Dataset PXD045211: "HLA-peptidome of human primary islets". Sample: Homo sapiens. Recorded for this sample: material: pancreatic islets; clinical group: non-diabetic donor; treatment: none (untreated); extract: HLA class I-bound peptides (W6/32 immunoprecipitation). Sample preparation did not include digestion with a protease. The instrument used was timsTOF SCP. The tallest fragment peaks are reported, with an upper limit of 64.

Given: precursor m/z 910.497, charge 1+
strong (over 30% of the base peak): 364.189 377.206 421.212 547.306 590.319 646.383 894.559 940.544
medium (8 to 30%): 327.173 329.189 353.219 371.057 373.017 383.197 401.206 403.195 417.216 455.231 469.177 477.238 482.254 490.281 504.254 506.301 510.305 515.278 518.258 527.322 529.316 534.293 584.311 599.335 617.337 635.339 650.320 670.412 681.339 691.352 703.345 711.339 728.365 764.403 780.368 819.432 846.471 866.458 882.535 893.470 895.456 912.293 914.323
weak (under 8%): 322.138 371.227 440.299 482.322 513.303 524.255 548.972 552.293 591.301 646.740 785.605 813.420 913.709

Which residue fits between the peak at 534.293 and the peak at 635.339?
The two peaks differ by 101.046; this matches threonine (T), residue mass 101.048.

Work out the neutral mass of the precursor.
The value is 909.490 Da, the product of (m/z − 1.00728) and 1.

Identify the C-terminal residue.
Lysine (K)

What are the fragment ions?
547.31  y5+
646.38  y6+
377.21  y3+
364.19  b3+
421.21  b4+
506.30  a5+
534.29  b5+
764.40  b7+
617.34  b6-H2O+
403.20  b4-H2O+
635.34  b6+
529.32  y5-H2O+
490.28  y4+
401.21  int. GITE
893.47  precursor-NH3+
371.23  int. VGIT

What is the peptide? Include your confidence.
TYVGITEK, 0.99

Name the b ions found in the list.
b3, b4, b5, b6 and b7.

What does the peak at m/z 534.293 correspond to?
Peak m/z 534.293 -> b5+: the first 5 residues (TYVGI), charge 1+.

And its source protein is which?
U5 small nuclear ribonucleoprotein 200 kDa helicase (SNRNP200, O75643), residues 688 to 695.